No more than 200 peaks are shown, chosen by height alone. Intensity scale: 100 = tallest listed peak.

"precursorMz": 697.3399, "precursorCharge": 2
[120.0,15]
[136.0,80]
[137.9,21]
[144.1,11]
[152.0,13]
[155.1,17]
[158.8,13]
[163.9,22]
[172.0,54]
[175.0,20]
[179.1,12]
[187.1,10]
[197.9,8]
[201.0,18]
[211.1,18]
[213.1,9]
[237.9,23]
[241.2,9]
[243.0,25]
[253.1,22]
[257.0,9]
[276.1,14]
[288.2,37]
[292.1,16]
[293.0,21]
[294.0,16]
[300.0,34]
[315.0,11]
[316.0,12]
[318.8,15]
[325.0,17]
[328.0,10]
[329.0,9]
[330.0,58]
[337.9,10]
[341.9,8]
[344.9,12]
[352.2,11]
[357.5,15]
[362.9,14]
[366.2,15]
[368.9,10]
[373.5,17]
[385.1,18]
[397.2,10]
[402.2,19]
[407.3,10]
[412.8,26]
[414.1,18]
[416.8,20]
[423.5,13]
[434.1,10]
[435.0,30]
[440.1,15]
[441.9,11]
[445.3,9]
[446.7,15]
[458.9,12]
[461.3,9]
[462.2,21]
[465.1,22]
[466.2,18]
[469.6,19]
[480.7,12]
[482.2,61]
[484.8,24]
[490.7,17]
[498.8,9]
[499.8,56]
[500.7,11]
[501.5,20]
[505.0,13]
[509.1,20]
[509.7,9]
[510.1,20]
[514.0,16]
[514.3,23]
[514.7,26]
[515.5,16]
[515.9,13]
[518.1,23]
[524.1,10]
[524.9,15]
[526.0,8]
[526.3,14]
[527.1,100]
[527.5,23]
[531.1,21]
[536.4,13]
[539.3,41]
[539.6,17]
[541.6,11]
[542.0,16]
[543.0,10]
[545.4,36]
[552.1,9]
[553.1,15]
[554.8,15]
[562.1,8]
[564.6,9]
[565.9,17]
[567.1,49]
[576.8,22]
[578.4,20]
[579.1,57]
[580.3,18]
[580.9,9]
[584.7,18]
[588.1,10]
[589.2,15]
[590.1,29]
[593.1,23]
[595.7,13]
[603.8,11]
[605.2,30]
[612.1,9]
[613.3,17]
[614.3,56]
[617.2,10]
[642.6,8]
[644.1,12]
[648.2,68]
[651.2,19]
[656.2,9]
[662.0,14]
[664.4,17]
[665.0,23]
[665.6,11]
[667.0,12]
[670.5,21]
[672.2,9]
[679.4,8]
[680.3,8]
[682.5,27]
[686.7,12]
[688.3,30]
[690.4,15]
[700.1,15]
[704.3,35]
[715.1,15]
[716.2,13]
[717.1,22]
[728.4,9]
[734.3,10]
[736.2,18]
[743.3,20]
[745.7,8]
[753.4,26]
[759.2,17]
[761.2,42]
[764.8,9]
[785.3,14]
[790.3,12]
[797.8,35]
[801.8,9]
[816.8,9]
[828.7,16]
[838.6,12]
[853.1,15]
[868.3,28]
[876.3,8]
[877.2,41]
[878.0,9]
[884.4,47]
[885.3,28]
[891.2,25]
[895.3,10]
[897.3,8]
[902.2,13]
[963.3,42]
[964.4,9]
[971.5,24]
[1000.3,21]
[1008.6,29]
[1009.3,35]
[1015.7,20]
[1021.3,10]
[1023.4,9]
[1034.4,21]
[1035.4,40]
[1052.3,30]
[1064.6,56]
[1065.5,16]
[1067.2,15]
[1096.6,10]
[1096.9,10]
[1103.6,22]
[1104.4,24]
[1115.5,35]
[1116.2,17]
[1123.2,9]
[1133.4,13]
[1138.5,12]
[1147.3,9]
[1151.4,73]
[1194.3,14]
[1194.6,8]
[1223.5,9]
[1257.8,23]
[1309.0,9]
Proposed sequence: GNASTSDFSPAALR (99%)
Mass error: +1.4 ppm
Protein match: Metalloprotease PmbA (pmbA, Q0K887)
Observed mass: 1392.665 Da
Assigned peaks: 120.0 Imm-F, 172.0 b2, 175.0 y1, 243.0 b3, 288.2 y2, 330.0 b4, 482.2 y9(2+), 518.1 b6, 527.1 y5, 614.3 y6, 688.3 precursor-H2O(2+), 761.2 y7, 876.3 y8, 963.3 y9, 1035.4 b11, 1064.6 y10, 1065.5 y10 13C, 1151.4 y11

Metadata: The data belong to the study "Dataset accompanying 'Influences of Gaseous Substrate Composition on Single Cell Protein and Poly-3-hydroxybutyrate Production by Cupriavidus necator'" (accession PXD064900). Species: Cupriavidus necator H16. Sample details: strain: H16 (ATCC 17699); material: cell pellet; medium: defined minimal medium DSM 55 modified. Digestion: trypsin. The data come from Orbitrap Fusion Lumos. Fragment masses are of low resolution, good to about 0.5 m/z.